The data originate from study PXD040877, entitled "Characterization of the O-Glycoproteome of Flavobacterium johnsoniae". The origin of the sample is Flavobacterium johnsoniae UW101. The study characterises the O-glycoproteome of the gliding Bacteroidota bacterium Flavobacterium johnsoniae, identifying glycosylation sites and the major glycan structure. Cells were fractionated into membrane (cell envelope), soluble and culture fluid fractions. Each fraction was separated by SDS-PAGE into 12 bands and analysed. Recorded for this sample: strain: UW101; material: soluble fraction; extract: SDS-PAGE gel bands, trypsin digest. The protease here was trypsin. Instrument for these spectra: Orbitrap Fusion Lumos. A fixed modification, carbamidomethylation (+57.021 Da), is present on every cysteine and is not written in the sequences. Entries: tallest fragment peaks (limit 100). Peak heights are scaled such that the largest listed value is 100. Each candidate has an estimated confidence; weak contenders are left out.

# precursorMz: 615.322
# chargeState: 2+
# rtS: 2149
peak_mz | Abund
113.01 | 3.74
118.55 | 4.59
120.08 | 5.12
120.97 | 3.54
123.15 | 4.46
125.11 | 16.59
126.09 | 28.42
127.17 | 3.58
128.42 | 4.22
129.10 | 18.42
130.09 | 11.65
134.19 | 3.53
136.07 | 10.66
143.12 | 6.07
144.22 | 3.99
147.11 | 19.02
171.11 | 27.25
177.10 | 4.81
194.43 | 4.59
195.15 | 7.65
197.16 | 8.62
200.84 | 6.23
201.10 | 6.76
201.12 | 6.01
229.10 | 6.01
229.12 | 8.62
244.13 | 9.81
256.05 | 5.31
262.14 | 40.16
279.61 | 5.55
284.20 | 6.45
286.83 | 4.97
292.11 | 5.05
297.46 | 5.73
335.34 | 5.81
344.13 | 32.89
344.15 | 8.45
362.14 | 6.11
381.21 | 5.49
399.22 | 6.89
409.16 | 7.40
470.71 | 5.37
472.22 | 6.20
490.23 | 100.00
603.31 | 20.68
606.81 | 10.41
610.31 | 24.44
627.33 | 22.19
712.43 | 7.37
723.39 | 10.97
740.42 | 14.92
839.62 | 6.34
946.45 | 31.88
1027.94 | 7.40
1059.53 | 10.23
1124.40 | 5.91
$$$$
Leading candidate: [Acetyl]-KLDLDIPMDK [90%]
PTMs: acetylation on the N-terminus | Formula: C54H92N12O18S | Calculated mass: 1228.6373 Da | Intensity explained: 70% | Bonds covered: 7 of 9 | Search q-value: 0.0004 | From protein: DNA-directed RNA polymerase subunit beta (rpoB, A5FIJ3) | Protein positions: 368-377 | Organism: Flavobacterium johnsoniae | Residues the ladder does not order: L4-D5, P7-M8
Assigned peaks:
* 490.23 = y4
* 262.14 = y2
* 344.13 = PMD internal
* 946.45 = y8
* 171.11 = b1
* 610.31 = b5-NH3
* 627.33 = b5
* 603.31 = y5
* 147.11 = y1
* 129.10 = y1-H2O
* 740.42 = b6
* 130.09 = y1-NH3
* 723.39 = b6-NH3
* 606.81 = precursor-NH3++
* 1059.53 = y9
* 244.13 = y2-H2O
* 229.12 = LD internal
* 344.15 = DLD internal
* 399.22 = b3
* 201.10 = PM-CO internal
* 284.20 = b2
* 472.22 = y4-H2O
* 143.12 = a1
* 201.12 = LD-CO internal
* 229.10 = PM internal
* 381.21 = b3-H2O